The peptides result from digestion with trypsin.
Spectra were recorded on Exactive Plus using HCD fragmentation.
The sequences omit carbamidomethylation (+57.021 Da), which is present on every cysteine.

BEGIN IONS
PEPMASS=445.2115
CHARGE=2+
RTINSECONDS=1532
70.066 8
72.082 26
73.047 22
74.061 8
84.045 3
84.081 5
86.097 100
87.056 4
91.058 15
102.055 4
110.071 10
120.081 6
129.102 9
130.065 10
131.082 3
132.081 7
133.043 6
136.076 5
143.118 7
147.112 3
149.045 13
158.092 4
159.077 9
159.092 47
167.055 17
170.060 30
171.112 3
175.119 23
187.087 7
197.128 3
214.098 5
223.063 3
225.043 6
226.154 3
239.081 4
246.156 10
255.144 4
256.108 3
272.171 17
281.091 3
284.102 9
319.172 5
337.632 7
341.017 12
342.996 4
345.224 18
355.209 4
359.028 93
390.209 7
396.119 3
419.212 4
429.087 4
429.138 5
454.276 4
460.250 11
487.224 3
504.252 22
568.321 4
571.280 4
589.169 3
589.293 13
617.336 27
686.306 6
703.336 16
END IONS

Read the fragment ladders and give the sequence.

Given a precursor m/z of 445.2115 and a charge of 2+, the neutral mass equals 888.408 Da.

y series, read from the C-terminus, beginning at water plus a proton (19.018):
y1 175.119: +156.101 = R
y2 246.156: +71.037 = A
y3 345.224: +99.068 = V
y4 460.250: +115.026 = D
y5 589.293: +129.043 = E
y6 703.336: +114.043 = N
MH+ minus the last y ion: 186.08 = W

Answer: the peptide is WNEDVAR, with calculated mass 888.409 Da.

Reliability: 99%
Peak identities: 175.119 is y1; 246.156 is y2; 345.224 is y3; 460.250 is y4; 589.293 is y5; 703.336 is y6; 158.092 is y1-NH3; 571.280 is y5-H2O; 686.306 is y6-NH3; 284.102 is b2-NH3; 72.082 is imm V; 84.045 is imm E-H2O; 87.056 is imm N; 102.055 is imm E; 159.092 is imm W
Likely also present: TGILNASGR, charge 2, m/z 444.75; its peaks: 159.077 is b2; 319.172 is y3; 390.209 is y4; 504.252 is y5; 617.336 is y6